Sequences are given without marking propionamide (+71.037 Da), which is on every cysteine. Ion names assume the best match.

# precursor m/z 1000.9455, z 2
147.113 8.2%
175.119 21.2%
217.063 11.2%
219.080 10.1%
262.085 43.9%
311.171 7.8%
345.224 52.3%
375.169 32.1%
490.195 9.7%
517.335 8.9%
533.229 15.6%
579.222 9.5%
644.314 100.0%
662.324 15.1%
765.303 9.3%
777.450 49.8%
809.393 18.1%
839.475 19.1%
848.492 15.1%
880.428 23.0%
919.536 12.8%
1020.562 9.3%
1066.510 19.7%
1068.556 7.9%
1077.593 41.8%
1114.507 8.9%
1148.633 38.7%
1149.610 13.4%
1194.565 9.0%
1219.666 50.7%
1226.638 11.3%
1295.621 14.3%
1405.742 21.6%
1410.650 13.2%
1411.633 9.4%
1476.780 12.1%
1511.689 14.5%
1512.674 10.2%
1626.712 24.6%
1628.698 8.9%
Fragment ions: 175.119 [y1 +R] | 345.224 [y3 +GL] | 662.324 [y5 +W(ox)D] | 809.393 [y6 +F] | 880.428 [y7 +A] | 1066.510 [y8 +W] | 1194.565 [y9 +Q] | 1295.621 [y10 +T] | 1410.650 [y11 +D] | 1511.689 [y12 +T] | 1626.712 [y13 +D] | 262.085 [b2 +M(ox)N] | 375.169 [b3 +I] | 490.195 [b4 +D] | 644.314 [y5-H2O] | 311.171 [b3-CH4SO]
Top candidate: M(ox)NIDTDTQWAFW(ox)DGLR, fair, 75%
Measured neutral mass: 1999.876 Da

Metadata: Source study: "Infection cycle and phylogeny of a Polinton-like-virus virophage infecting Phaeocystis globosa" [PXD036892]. The study isolates and characterises a virophage (PgVV-14T) that co-infects the alga Phaeocystis globosa together with the giant virus PgV-14T. Proteomics was done on purified viral particles, a virophage-only lysate, and infected versus control cells at early, middle and late infection (4, 6 and 8 h). Sample details: method: Q Exactive HF. Proteins were cut into peptides with trypsin. Which fragmentation method? HCD.